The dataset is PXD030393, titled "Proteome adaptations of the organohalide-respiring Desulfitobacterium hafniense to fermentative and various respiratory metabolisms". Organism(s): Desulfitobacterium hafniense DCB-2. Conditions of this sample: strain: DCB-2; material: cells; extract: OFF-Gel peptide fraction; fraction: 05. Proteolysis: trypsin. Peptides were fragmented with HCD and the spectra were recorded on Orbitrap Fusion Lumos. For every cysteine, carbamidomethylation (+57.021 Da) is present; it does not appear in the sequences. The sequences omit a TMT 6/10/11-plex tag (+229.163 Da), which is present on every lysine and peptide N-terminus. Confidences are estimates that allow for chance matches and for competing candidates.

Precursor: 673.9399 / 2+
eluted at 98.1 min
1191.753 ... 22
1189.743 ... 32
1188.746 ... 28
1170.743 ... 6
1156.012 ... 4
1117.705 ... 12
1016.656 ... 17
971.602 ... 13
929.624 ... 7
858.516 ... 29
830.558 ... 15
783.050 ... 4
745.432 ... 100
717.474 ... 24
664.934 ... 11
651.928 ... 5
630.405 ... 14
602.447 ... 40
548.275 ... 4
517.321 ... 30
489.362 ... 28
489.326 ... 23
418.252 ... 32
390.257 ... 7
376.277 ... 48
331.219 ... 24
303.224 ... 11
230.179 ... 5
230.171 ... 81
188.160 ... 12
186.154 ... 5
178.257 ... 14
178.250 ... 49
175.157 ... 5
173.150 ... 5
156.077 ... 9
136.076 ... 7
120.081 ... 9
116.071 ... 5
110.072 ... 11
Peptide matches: {"TSVIDIIK": 0.99}
PTMs: only the fixed ones; Molecular formula: C56[13C]8H113N11[15N]2O17; Calculated monoisotopic mass: 1345.8586 Da; Bond coverage: 7 of 7; Order not fixed by the main ion series: none
Ion assignments:
230.171: cleaved tag
303.224: a1
331.219: b1
376.277: y1
390.257: a2
418.252: b2
489.326: a3
489.362: y2
517.321: b3
602.447: y3
630.405: b4
664.934: precursor-H2O 2+
717.474: y4
745.432: b5
830.558: y5
858.516: b6
929.624: y6
971.602: b7
1016.656: y7